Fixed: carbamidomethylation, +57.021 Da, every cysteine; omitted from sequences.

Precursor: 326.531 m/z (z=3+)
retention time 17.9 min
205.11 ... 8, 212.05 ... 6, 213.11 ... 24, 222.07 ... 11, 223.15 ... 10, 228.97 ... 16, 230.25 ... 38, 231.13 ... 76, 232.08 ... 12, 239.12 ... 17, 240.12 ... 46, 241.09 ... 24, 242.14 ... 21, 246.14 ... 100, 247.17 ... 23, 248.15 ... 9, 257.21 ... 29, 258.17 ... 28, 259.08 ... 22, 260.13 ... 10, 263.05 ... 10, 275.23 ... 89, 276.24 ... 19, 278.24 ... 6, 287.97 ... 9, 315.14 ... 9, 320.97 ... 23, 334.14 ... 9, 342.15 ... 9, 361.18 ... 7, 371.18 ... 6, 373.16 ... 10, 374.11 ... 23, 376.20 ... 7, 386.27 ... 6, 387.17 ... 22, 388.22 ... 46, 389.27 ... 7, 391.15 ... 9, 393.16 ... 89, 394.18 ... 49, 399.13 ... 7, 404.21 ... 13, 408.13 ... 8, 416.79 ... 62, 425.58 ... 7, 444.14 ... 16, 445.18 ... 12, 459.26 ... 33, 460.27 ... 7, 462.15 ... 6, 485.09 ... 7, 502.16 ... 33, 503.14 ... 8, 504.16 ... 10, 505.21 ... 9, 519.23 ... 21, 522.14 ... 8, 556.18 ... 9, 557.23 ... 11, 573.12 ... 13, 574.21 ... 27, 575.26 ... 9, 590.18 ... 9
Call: KQFDAIKK (high, 99%)
Modified residues: none; Chemical formula: C45H76N12O12; Calculated monoisotopic mass: 976.5706 Da; Matched intensity: 30%; Backbone bonds with an ion: 5 of 7; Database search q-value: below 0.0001; Taxon: Bacillus subtilis; Neutral mass: 976.571 Da; Stretches of unproven order: K1-Q2
Peak labels:
230.25  y4++
239.12  b2-H2O
240.12  b2-NH3
257.21  b2 or y2-H2O
275.23  y2
361.18  y6++
371.18  y3-NH3
376.20  a3
386.27  b3-H2O
387.17  b3-NH3
388.22  y3
389.27  y3 iso1
404.21  b3
459.26  y4
460.27  y4 iso1
519.23  b4
590.18  b5

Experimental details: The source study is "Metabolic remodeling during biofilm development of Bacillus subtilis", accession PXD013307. The analysed material came from Bacillus subtilis subsp. subtilis NCIB 3610 = ATCC 6051 = DSM 10. Enzyme used for proteolysis: trypsin. Spectra were acquired by HCD fragmentation. Low-resolution MS/MS; allow 0.5 m/z on fragment masses.